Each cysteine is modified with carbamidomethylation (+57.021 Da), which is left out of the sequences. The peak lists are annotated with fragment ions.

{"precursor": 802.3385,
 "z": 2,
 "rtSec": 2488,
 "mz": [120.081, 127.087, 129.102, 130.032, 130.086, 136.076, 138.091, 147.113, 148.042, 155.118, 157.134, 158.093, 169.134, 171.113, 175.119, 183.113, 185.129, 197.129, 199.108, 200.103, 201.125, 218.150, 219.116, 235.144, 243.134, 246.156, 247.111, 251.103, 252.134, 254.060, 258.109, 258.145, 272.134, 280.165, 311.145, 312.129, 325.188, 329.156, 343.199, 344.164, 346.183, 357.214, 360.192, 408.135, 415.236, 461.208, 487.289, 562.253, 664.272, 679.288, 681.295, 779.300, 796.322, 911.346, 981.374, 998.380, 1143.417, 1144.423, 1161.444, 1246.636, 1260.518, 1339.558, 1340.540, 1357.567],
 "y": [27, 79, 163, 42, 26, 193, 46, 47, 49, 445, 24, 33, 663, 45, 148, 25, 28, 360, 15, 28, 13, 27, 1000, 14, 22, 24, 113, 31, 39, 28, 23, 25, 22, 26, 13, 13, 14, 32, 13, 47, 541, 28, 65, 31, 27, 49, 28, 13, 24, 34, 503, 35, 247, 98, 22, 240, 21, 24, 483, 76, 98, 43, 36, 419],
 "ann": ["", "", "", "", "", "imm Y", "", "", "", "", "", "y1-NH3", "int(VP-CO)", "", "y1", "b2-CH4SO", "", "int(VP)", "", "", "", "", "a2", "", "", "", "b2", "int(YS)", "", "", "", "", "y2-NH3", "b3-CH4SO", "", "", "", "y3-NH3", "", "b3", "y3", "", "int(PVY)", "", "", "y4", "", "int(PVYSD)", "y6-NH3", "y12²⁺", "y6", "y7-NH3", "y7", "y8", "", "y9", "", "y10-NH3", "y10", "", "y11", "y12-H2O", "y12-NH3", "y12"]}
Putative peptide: M[Oxidation]VPVYSDDGYDGNR (prob. 99%)
Mods: oxidation on M1
Formula: C67H98N18O26S
Monoisotopic mass: 1602.6620 Da
Explained intensity: 78%
Cleavages seen: 10 of 13
From protein: Lipoprotein (TDE_2188, Q73KM9)
Position in protein: 407-420
Organism: Treponema denticola
Order taken from the database: M1-V2, G9-Y10, G12-N13

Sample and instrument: Origin (species): Treponema denticola ATCC 35405. The sample: strain: ATCC 35405. Cleavage enzyme: trypsin. Which instrument? Q Exactive.